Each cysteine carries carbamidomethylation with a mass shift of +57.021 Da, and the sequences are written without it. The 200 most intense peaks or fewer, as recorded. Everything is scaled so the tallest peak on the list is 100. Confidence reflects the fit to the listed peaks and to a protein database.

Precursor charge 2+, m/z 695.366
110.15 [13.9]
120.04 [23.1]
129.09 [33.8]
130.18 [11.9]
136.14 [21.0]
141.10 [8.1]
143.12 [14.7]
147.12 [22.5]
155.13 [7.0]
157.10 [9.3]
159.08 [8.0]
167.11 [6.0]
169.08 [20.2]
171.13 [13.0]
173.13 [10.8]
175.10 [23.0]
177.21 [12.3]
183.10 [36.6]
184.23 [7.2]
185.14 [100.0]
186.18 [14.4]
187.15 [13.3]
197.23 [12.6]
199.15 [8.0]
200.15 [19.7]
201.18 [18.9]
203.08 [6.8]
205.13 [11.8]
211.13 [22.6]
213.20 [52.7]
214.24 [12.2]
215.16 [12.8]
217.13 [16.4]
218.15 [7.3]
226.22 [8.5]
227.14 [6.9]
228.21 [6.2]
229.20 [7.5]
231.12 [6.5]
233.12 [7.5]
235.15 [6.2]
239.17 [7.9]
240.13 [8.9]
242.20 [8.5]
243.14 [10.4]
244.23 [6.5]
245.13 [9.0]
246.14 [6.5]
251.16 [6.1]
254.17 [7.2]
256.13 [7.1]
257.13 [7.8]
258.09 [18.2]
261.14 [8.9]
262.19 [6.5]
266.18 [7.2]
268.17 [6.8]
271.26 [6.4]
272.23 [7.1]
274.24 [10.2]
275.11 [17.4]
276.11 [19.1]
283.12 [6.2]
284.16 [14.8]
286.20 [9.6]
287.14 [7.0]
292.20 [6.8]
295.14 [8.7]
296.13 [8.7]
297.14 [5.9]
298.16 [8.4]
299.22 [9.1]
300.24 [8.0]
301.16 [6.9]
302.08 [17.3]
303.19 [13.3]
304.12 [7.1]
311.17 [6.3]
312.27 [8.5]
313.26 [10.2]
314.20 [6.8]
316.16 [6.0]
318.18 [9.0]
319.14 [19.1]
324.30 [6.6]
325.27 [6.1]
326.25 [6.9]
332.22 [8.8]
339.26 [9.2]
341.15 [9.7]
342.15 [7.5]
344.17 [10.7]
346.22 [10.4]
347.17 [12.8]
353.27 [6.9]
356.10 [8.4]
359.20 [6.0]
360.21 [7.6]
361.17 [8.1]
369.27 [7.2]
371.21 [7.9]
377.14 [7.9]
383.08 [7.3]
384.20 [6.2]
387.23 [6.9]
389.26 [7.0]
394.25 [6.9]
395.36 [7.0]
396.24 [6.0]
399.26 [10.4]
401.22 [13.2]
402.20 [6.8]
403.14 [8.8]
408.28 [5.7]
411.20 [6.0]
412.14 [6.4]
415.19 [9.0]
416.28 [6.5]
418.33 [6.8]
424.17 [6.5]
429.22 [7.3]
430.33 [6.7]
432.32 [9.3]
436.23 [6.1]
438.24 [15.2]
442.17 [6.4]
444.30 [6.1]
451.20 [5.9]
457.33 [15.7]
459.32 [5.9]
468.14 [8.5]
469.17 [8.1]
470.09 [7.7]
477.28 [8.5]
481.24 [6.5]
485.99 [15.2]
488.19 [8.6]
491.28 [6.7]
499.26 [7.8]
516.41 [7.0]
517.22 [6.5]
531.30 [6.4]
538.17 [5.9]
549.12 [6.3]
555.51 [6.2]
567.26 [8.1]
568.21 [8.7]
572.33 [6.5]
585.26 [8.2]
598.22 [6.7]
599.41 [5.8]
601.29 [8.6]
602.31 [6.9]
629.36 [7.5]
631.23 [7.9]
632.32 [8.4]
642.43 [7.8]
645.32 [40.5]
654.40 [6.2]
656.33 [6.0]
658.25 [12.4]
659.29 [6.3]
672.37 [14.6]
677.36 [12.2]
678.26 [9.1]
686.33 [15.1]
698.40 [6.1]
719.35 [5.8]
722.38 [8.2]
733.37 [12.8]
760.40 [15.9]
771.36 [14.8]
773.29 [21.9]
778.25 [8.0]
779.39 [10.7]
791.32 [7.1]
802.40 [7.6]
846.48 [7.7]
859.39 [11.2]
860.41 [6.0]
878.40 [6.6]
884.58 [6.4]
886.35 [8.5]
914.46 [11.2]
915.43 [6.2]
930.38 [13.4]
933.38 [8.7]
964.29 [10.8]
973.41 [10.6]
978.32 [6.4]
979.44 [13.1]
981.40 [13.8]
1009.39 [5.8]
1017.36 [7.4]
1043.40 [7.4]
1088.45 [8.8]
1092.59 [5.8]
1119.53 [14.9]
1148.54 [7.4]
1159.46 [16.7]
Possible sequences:
  AAGFLAVDPAMAQK - good, 90%
Modifications: none | Formula: C62H100N16O18S | Cleavages seen: 11 of 13 | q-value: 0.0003
Fragment ions: imm. F (120.04), y1-18 (129.09), b2 (143.12), y1 (147.12), b3 (200.15), y2-18 (257.13), y2 (275.11), a4 (319.14), y3 (346.22), b4 (347.17), a5 (432.32), b5-18 (442.17), y4 (477.28), y6 (645.32), precursor-18(2+) (686.33), y7 (760.40), y8 (859.39), y8 M+1 (860.41), y9 (930.38)

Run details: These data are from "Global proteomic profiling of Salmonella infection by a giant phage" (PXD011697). This sample is of Salmonella phage SPN3US origin. Experimental condition: material: cells; medium: M9CA medium with glucose. Digest: trypsin. Acquired on Orbitrap Fusion Lumos. Fragment masses are of low resolution, good to about 0.5 m/z.